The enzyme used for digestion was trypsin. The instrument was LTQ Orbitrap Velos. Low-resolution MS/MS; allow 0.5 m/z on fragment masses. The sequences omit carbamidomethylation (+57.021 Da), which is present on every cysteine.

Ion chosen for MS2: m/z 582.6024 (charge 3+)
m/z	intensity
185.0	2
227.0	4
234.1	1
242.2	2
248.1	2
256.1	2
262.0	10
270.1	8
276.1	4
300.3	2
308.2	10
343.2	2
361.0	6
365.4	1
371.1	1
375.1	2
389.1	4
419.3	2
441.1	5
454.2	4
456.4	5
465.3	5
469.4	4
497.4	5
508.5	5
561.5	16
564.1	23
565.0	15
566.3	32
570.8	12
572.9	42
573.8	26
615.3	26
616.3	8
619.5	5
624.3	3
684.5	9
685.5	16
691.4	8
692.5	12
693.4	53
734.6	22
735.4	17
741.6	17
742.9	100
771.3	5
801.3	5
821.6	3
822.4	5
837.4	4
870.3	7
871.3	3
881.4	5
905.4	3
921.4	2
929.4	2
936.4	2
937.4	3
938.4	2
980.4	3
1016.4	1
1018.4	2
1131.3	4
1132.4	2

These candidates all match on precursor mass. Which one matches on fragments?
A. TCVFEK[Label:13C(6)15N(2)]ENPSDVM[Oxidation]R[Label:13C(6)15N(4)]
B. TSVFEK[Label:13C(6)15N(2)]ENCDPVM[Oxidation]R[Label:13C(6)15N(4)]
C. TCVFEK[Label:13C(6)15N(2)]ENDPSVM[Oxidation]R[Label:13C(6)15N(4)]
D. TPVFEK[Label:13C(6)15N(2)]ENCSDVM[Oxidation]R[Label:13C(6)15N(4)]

Answer: C (TCVFEK[Label:13C(6)15N(2)]ENDPSVM[Oxidation]R[Label:13C(6)15N(4)]).

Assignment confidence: near certain
Peak assignments: {"615.3": "y5", "308.2": "y5 2+", "693.4": "y11 2+", "742.9": "y12 2+", "262.0": "b2", "361.0": "b3", "1016.4": "b8", "1131.3": "b9", "566.3": "b9 2+", "684.5": "y11-H2O 2+", "343.2": "b3-H2O", "616.3": "y5 13C", "1132.4": "b9 13C"}